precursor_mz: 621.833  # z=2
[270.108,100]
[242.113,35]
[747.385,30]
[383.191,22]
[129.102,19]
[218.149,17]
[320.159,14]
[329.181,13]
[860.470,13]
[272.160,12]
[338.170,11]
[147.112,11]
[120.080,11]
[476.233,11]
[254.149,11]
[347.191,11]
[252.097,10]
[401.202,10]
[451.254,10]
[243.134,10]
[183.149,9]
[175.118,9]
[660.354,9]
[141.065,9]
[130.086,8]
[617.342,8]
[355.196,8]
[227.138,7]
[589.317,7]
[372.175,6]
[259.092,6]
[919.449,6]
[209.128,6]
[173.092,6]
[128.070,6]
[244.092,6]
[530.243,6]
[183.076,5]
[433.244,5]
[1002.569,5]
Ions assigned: 147.11 y1 | 218.15 y2 | 347.19 y3 | 476.23 y4 | 589.32 y5 | 660.35 y6 | 747.39 y7 | 860.47 y8 | 270.11 b2 | 383.19 b3 | 129.10 y1-H2O | 130.09 y1-NH3 | 329.18 y3-H2O | 252.10 b2-H2O | 128.07 a1 | 242.11 a2 | 355.20 a3 | 243.13 internal-LE | 254.15 internal-ISA-H2O | 259.09 internal-EE | 272.16 internal-ISA | 372.18 internal-LEE | 401.20 internal-SALE
Assignment: [Delta:H(2)C(2)]-ENLISALEEAK - 90%
Theoretical neutral mass: 1241.6503 Da
Share of listed intensity explained: 74%
Backbone bonds with an ion: 9 of 10
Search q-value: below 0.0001
From protein: Trifunctional purine biosynthetic protein adenosine-3 (GART, P22102)
Location: 394-404
Organism: Homo sapiens
Order not fixed by the main ion series: E1-N2

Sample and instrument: Sample from Homo sapiens. Experimental condition: strain: OCI-AML5; material: cells. Proteins were digested with trypsin. Mass spectrometer Q Exactive HF, fragmentation HCD.